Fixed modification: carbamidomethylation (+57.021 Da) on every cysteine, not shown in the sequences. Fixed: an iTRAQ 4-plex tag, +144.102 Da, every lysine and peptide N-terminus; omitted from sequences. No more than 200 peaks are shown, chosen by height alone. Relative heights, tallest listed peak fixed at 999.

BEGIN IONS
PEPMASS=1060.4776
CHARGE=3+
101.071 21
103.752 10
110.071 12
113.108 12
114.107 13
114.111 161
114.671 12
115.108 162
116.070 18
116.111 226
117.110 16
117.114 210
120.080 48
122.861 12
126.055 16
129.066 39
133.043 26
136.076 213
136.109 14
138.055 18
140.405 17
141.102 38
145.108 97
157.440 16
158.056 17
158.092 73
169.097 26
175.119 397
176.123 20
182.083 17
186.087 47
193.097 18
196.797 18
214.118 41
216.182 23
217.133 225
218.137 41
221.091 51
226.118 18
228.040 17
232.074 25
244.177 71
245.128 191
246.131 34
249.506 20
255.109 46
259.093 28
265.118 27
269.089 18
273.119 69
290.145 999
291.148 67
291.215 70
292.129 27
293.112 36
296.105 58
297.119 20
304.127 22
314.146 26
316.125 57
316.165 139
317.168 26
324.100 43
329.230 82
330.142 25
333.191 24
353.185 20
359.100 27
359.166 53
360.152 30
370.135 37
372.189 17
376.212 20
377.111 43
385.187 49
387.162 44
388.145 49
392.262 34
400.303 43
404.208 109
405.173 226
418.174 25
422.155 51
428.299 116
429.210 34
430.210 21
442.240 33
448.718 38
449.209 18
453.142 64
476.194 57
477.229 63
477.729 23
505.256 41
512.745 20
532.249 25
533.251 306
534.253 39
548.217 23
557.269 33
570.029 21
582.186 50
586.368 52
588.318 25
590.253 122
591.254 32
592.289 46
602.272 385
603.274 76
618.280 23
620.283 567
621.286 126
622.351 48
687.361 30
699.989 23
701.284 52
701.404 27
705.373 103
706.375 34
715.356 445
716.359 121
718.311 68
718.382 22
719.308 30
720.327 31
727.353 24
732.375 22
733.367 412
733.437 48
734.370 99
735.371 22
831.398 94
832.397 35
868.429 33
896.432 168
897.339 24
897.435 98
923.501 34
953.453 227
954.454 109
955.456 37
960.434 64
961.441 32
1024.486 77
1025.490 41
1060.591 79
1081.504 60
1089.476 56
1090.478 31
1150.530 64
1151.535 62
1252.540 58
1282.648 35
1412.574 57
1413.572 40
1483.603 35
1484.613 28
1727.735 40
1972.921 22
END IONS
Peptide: VCESIYGAGSVNAPFACYEEIQGQN[Deamidated]DR
ID confidence: high, 99%
PTMs: deamidation on N25
Calculated monoisotopic mass: 3178.4094 Da
Backbone bonds with an ion: 21 of 26
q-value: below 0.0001
Protein: Disintegrin and metalloproteinase domain-containing protein 32 (Adam32, Q8K410)
Location: 505-531
Taxon: Mus musculus
Measured neutral mass: 3178.411 Da
Residues whose order the peaks leave open: S10-A13, P14-F15, G23-Q24
Marked peaks: 101.071 Q immonium, 114.107 tag reporter, 114.111 tag reporter, 115.108 tag reporter, 116.111 tag reporter, 117.110 tag reporter, 117.114 tag reporter, 120.080 F immonium, 129.066 int(GA), 133.043 C(cam) immonium, 136.076 Y immonium, 141.102 int(AP-CO), 145.108 cleaved tag, 158.092 y1-NH3, 169.097 int(AP), 175.119 y1, 176.123 y1 isotope, 186.087 int(NA), 193.097 int(YG-CO), 214.118 int(VN), 216.182 a1, 217.133 int(PF-CO), 218.137 int(PF-CO) isotope, 221.091 int(YG), 232.074 int(AC), 244.177 b1, 245.128 int(PF), 246.131 int(PF) isotope, 259.093 int(EE), 265.118 int(YE-CO), 273.119 y2-NH3, 290.145 y2, 291.148 y2 isotope, 292.129 int(YGA), 293.112 int(YE), 296.105 int(CY-CO), 314.146 int(QGQ), 316.165 int(APF), 317.168 int(APF) isotope, 324.100 int(CY), 359.100 int(CES-H2O), 372.189 int(SVNA), 376.212 a2, 377.111 int(CES), 387.162 y3-H2O, 388.145 y3-NH3, 404.208 b2, 405.173 y3, 422.155 int(YEE), 430.210 int(NAPF), 453.142 int(CYE), 476.194 int(PFAC), 505.256 a3, 533.251 b3, 534.253 b3 isotope, 582.186 int(CYEE), 590.253 y5, 591.254 y5 isotope, 592.289 a4, 602.272 b4-H2O, 603.274 b4-H2O isotope, 620.283 b4, 621.286 b4 isotope, 701.284 y6-NH3, 705.373 a5, 706.375 a5 isotope, 715.356 b5-H2O, 716.359 b5-H2O isotope, 718.311 y6, 719.308 y6 isotope, 733.367 b5, 734.370 b5 isotope, 735.371 b5 2nd isotope, 831.398 y7, 832.397 y7 isotope, 868.429 a6, 896.432 b6, 897.435 b6 isotope, 953.453 b7, 954.454 b7 isotope, 955.456 b7 2nd isotope, 960.434 y8, 961.441 y8 isotope, 1024.486 b8, 1025.490 b8 isotope, 1081.504 b9, 1089.476 y9, 1090.478 y9 isotope, 1150.530 b10-H2O, 1151.535 b10-H2O isotope, 1252.540 y10, 1412.574 y11, 1413.572 y11 isotope, 1483.603 y12, 1484.613 y12 isotope, 1727.735 y14

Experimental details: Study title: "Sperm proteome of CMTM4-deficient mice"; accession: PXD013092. The sample originates from Mus musculus. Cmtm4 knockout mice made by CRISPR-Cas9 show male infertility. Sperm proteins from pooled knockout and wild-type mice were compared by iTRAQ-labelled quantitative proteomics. Experimental condition: material: sperm; itraq mix: Cmtm4 knockout and wild type. The proteins were cleaved with trypsin. Source instrument: Q Exactive.